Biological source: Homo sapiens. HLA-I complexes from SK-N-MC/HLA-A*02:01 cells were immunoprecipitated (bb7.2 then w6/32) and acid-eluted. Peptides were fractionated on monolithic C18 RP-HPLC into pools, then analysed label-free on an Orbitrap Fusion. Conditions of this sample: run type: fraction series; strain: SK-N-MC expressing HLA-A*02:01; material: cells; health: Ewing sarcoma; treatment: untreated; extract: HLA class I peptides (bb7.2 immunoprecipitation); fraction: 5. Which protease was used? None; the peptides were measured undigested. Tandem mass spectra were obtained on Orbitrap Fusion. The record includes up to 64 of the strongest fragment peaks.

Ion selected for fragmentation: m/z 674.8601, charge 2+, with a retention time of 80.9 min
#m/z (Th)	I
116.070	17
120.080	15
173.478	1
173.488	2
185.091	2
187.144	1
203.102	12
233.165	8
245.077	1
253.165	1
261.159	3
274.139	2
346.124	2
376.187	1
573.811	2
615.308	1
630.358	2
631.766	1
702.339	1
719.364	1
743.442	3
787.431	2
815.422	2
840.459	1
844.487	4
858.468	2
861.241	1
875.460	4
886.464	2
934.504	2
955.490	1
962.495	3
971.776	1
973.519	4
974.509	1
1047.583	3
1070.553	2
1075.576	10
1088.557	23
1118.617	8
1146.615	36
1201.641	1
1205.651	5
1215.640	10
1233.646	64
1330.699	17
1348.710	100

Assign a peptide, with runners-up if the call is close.
FLDETLRSLASP (0.99)

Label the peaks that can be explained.
y1 (116.070); Imm-F (120.080); y2-H2O (185.091); y2 (203.102); a2 (233.165); int DE (245.077); b2 (261.159); y3 (274.139); int DET (346.124); b3 (376.187); b10++ (573.811); y6 (630.358); b6 (719.364); y7 (743.442); y8 (844.487); b7 (875.460); a8 (934.504); b8 (962.495); a9 (1047.583); y10-H2O (1070.553); b9 (1075.576); y10 (1088.557); a10 (1118.617); b10 (1146.615); y11 (1201.641); a11 (1205.651); b11-H2O (1215.640); b11 (1233.646); precursor (1348.710)

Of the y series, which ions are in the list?
y1, y2, y3, y6, y7, y8, y10 and y11.

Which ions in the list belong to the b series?
b2, b3, b6, b7, b8, b9, b10 and b11.